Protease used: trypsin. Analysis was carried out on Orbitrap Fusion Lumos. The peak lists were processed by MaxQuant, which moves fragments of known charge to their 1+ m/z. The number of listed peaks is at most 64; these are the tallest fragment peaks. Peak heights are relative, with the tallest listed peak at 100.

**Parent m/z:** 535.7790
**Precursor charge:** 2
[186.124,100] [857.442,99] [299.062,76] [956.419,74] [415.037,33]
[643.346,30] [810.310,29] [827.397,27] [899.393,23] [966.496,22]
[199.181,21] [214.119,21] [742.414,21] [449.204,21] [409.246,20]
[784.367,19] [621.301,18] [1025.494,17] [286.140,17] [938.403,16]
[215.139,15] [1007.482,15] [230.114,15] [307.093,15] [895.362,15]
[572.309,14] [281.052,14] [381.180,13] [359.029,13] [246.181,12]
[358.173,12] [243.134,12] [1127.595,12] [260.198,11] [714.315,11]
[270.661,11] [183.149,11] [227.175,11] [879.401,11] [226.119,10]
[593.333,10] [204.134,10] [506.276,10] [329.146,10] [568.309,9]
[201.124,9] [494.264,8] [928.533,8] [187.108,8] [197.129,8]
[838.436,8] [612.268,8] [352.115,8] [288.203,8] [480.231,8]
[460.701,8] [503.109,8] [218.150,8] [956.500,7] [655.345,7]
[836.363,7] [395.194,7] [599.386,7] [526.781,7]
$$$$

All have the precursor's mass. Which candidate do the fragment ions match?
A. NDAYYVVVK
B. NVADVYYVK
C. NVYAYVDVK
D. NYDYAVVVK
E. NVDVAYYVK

E

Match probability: 0.99
Explained peaks:
186.124 → a2
214.119 → b2
246.181 → y2
286.140 → internal DVA
329.146 → b3
409.246 → y3
449.204 → internal DVAY
572.309 → y4
643.346 → y5
742.414 → y6
857.442 → y7